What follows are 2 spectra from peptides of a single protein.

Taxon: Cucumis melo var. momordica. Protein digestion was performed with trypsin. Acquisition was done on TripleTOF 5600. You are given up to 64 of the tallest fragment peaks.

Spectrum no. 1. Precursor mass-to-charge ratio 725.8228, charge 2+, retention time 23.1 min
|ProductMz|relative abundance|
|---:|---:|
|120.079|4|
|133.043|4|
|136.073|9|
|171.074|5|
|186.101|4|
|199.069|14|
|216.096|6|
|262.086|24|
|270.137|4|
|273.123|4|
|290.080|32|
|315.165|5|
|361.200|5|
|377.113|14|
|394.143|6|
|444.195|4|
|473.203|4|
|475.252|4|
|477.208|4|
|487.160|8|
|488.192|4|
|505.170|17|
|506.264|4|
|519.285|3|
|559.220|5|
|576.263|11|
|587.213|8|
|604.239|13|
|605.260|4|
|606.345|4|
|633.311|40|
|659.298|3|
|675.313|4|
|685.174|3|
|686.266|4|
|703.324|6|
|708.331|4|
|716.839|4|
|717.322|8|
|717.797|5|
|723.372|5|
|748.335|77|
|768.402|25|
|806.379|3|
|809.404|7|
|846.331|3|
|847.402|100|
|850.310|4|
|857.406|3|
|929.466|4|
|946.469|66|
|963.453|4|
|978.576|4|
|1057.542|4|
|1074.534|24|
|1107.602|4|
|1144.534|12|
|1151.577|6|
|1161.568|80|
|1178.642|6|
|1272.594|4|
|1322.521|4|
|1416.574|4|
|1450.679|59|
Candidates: {"C(cam)ESQVVDGTNWR": "almost certain, 99%"}
Peak annotations: 133.043 (a1) | 216.096 (internal SQ) | 262.086 (a2) | 290.080 (b2) | 315.165 (internal SQV) | 361.200 (y2) | 377.113 (b3) | 487.160 (b4-H2O) | 505.170 (b4) | 587.213 (b5-NH3) | 604.239 (b5) | 633.311 (y5) | 748.335 (y6) | 847.402 (y7) | 946.469 (y8) | 1074.534 (y9) | 1144.534 (y10-NH3) | 1161.568 (y10) | 1272.594 (y11-H2O)

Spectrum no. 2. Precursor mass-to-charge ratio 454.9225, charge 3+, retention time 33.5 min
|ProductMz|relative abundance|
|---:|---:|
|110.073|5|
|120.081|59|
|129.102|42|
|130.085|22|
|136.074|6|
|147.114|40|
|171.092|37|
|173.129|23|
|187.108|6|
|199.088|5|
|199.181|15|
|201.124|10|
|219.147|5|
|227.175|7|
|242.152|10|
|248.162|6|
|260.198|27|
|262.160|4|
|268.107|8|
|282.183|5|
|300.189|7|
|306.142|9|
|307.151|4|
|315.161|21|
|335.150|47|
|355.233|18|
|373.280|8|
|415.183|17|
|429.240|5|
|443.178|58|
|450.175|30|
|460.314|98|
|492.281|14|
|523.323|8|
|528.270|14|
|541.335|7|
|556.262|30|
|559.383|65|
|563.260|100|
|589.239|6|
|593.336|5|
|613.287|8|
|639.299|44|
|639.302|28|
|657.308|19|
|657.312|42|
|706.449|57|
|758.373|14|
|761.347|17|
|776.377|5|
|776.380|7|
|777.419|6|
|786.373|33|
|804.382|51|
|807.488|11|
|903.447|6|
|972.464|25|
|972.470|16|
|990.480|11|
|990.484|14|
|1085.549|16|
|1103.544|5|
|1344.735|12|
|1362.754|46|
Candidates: {"(pyro)-QGHHLTFVSLLK": "almost certain, 99%"}
Peak annotations: 110.073 (imm H) | 120.081 (imm F) | 129.102 (y1-H2O) | 130.085 (y1-NH3) | 147.114 (y1) | 173.129 (internal SL-CO) | 187.108 (internal VS) | 199.181 (internal LL-CO) | 201.124 (internal SL) | 227.175 (internal LL) | 260.198 (y2) | 282.183 (internal VSL-H2O) | 300.189 (internal VSL) | 373.280 (y3) | 415.183 (a4) | 443.178 (b4) | 460.314 (y4) | 528.270 (a5) | 556.262 (b5) | 559.383 (y5) | 639.299 (b6-H2O) | 657.312 (b6) | 706.449 (y6) | 776.380 (a7) | 786.373 (b7-H2O) | 804.382 (b7) | 807.488 (y7) | 903.447 (b8) | 972.470 (b9-H2O) | 990.480 (b9) | 1085.549 (b10-H2O) | 1362.754 (prec)

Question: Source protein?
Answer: Cysteine proteinase inhibitor 5-like (E6C27_scaffold529G00310, A0A5A7TBL3).

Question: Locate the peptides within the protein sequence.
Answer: QGHHLTFVSLLK (33-44), CESQVVDGTNWR (45-56).

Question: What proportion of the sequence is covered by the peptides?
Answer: 26% of the sequence (24 out of 94 residues).